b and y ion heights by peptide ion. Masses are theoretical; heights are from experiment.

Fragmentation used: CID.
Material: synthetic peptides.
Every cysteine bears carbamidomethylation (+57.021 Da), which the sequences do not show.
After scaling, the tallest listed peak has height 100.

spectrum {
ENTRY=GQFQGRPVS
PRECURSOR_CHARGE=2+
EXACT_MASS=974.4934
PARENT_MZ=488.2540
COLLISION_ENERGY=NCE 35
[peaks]
186.087;24% = b2
302.171;22% = y3
333.156;18% = b3
386.198;6% = b7^2
395.714;46% = y7^2
435.733;100% = b8^2
458.272;5% = y4
459.743;2% = y8^2
461.214;13% = b4
515.294;42% = y5
518.236;2% = b5
643.352;27% = y6
674.337;31% = b6
790.421;47% = y7
870.458;2% = b8
}

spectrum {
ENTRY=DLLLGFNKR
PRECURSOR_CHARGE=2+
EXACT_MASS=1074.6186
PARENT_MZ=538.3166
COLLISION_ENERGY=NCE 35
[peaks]
175.119;2% = y1
229.118;34% = b2
303.214;1% = y2
311.177;4% = y5^2
342.202;35% = b3
367.719;23% = y6^2
417.257;6% = y3
424.261;47% = y7^2
455.286;4% = b4
480.803;41% = y8^2
512.308;2% = b5
564.325;13% = y4
621.347;100% = y5
659.376;1% = b6
734.431;65% = y6
847.515;14% = y7
}

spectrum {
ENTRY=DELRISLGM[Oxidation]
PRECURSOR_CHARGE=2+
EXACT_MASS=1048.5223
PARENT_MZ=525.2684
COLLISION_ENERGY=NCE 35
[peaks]
166.053;12% = y1
223.075;55% = y2
245.077;16% = b2
336.159;33% = y3
358.161;4% = b3
403.234;4% = y7^2
423.191;21% = y4
442.745;1% = b8^2
514.262;25% = b4
536.275;18% = y5
627.346;28% = b5
692.376;19% = y6
714.378;40% = b6
805.460;22% = y7
827.462;100% = b7
884.484;26% = b8
}

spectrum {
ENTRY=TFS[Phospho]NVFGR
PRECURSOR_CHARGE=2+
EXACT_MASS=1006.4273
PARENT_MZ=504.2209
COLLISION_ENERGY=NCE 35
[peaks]
175.119;5% = y1
232.140;35% = y2
249.123;47% = b2
379.209;96% = y3
380.163;15% = y6^2
416.122;7% = b3
453.697;18% = y7^2
478.277;16% = y4
530.165;2% = b4
592.320;16% = y5
629.233;16% = b5
759.319;100% = y6
776.302;4% = b6
833.323;2% = b7
906.387;1% = y7
}

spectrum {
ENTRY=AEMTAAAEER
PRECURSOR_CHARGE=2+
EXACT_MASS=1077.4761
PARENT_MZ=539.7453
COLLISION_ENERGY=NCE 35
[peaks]
175.119;2% = y1
201.087;18% = b2
304.162;12% = y2
332.127;9% = b3
433.175;42% = b4
439.705;39% = y8^2
504.212;82% = b5
575.249;100% = b6
646.286;54% = b7
747.363;44% = y7
775.329;7% = b8
878.404;49% = y8
904.372;3% = b9
}

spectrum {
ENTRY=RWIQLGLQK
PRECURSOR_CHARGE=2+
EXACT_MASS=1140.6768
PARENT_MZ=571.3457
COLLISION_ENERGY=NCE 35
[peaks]
275.171;9% = y2
343.188;5% = b2
349.211;1% = b5^2
377.722;12% = b6^2
388.255;8% = y3
434.264;4% = b7^2
445.277;32% = y4
456.272;18% = b3
498.293;4% = b8^2
558.361;22% = y5
584.330;34% = b4
686.420;9% = y6
697.414;45% = b5
754.436;67% = b6
799.504;5% = y7
867.520;100% = b7
985.583;12% = y8
995.578;89% = b8
}

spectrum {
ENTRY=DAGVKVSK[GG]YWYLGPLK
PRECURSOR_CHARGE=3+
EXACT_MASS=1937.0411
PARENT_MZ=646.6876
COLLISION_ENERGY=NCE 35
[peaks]
187.071;2% = b2
244.093;8% = b3
260.197;1% = y2
343.161;10% = b4
357.250;5% = y3
414.271;25% = y4
438.753;3% = y7^2
450.251;3% = b8^2
471.256;3% = b5
520.284;5% = y8^2
527.355;25% = y5
531.783;8% = b9^2
570.325;9% = b6
624.822;21% = b10^2
657.357;9% = b7
684.869;3% = y10^2
690.419;45% = y6
706.354;13% = b11^2
734.403;3% = y11^2
762.896;10% = b12^2
791.407;2% = b13^2
798.451;28% = y12^2
839.933;3% = b14^2
847.985;3% = y13^2
876.498;100% = y7
896.475;14% = b15^2
899.495;5% = b8
1039.561;13% = y8
1062.558;5% = b9
}

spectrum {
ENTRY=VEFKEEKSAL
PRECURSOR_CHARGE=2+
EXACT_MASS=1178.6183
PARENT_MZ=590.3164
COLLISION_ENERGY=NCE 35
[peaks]
203.139;2% = y2
229.118;16% = b2
290.171;2% = y3
376.187;4% = b3
402.727;4% = y7^2
418.266;7% = y4
445.735;3% = b7^2
476.261;100% = y8^2
489.251;7% = b8^2
504.282;2% = b4
524.769;26% = b9^2
540.782;9% = y9^2
547.309;9% = y5
633.324;6% = b5
676.351;22% = y6
762.367;11% = b6
804.446;14% = y7
890.462;13% = b7
951.515;25% = y8
977.494;3% = b8
1048.531;2% = b9
1080.557;1% = y9
}

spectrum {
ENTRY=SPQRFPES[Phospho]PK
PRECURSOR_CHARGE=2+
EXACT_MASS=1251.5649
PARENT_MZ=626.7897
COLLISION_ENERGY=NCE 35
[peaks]
244.166;57% = y2
313.151;21% = b3
357.190;4% = b6^2
392.667;7% = y6^2
411.164;19% = y3
421.711;6% = b7^2
469.252;57% = b4
470.718;20% = y7^2
505.211;14% = b8^2
534.747;77% = y8^2
540.207;14% = y4
553.737;3% = b9^2
583.274;33% = y9^2
616.320;100% = b5
637.259;52% = y5
713.373;4% = b6
784.328;38% = y6
842.416;66% = b7
940.429;28% = y7
1009.414;7% = b8
1068.487;4% = y8
1106.467;1% = b9
}

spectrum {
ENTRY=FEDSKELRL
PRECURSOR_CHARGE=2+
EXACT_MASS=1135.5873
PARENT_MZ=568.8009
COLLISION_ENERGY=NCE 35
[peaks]
277.118;32% = b2
288.203;21% = y2
329.716;6% = y5^2
373.232;38% = y6^2
392.145;30% = b3
401.287;78% = y3
430.745;100% = y7^2
479.177;10% = b4
495.267;32% = y8^2
503.254;49% = b8^2
530.330;79% = y4
607.272;9% = b5
658.425;31% = y5
736.315;32% = b6
745.457;67% = y6
849.399;5% = b7
860.484;81% = y7
989.526;5% = y8
}

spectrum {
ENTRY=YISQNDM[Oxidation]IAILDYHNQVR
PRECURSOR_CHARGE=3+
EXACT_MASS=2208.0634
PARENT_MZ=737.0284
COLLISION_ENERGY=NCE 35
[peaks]
277.155;4% = b2
408.709;2% = y6^2
516.289;2% = y4
522.765;2% = y8^2
579.307;1% = y9^2
606.288;1% = b5
614.825;4% = y10^2
653.348;2% = y5
671.367;2% = y11^2
721.315;2% = b6
744.885;2% = y12^2
802.398;5% = y13^2
816.411;2% = y6
847.398;1% = b14^2
859.420;19% = y14^2
923.449;7% = y15^2
931.438;2% = y7
966.965;100% = y16^2
968.449;33% = b16^2
1023.507;2% = y17^2
1044.522;2% = y8
}

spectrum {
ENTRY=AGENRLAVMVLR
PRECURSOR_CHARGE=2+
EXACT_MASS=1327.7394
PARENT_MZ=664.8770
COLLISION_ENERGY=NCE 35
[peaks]
288.203;2% = y2
372.151;2% = b4
387.271;4% = y3
406.225;1% = b8^2
471.745;4% = b9^2
479.305;4% = y8^2
518.312;13% = y4
521.279;2% = b10^2
528.253;17% = b5
536.326;100% = y9^2
577.821;1% = b11^2
600.848;5% = y10^2
617.380;9% = y5
629.358;3% = y11^2
641.337;4% = b6
688.417;18% = y6
712.374;4% = b7
801.502;22% = y7
811.442;11% = b8
942.483;13% = b9
1041.551;15% = b10
1154.635;22% = b11
}

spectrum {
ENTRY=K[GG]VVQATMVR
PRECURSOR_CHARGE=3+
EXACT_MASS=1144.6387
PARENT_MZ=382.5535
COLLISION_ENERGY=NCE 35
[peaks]
175.119;6% = y1
203.118;2% = y3^2
221.145;5% = b3^2
253.641;16% = y4^2
274.187;22% = y2
285.174;21% = b4^2
289.160;6% = y5^2
320.692;20% = b5^2
342.214;21% = b2
353.189;6% = y6^2
371.216;100% = b6^2
402.723;4% = y7^2
405.228;31% = y3
436.737;9% = b7^2
441.282;14% = b3
452.258;2% = y8^2
486.271;2% = b8^2
506.276;20% = y4
569.341;9% = b4
577.313;15% = y5
640.378;8% = b5
705.371;2% = y6
741.425;1% = b6
}